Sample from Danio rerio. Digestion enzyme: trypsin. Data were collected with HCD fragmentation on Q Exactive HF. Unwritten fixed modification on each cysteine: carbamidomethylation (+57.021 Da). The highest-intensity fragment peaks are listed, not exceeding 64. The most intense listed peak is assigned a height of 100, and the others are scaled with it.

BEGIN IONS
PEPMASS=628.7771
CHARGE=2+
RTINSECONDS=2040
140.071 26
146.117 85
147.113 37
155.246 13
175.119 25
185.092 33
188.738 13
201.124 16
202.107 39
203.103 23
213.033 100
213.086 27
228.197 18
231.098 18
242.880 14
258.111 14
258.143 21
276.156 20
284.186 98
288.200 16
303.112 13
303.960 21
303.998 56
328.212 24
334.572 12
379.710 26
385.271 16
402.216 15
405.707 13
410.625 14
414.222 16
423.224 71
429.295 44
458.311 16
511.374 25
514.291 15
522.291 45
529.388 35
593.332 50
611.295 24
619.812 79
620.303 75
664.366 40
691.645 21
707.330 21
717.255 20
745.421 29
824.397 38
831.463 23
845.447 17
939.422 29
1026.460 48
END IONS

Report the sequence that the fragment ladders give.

The precursor appears at m/z 628.7771 with charge 2+; its neutral mass is 1255.540 Da.

y ions read from the C-terminal end; the starting point is water plus a proton (19.018):
y1 147.113: +128.095 = K
y2 276.156: +129.043 = E
y3 423.224: +147.068 = F
y4 522.291: +99.067 = V
y5 593.332: +71.041 = A
y6 664.366: +71.034 = A
y7 824.397: +160.031 = C(+57.02)
y8 939.422: +115.025 = D
y9 1026.460: +87.038 = S
Going from the last y ion to the whole peptide (MH+): 230.09 = a gap, perhaps E + T

From these steps alone: [gap 230.09]SDCAAVFEK.

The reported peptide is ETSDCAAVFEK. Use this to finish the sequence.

230.09 = ET (calculated 230.090)
The peptide's calculated mass is 1255.539 Da.

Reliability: 99%
Annotation: [(147.113, "y1"), (203.103, "a2"), (213.086, "b2-H2O"), (231.098, "b2"), (258.143, "y2-H2O"), (276.156, "y2"), (303.112, "internal CAA"), (423.224, "y3"), (522.291, "y4"), (593.332, "y5"), (664.366, "y6"), (717.255, "b7-H2O"), (824.397, "y7"), (939.422, "y8"), (1026.460, "y9")]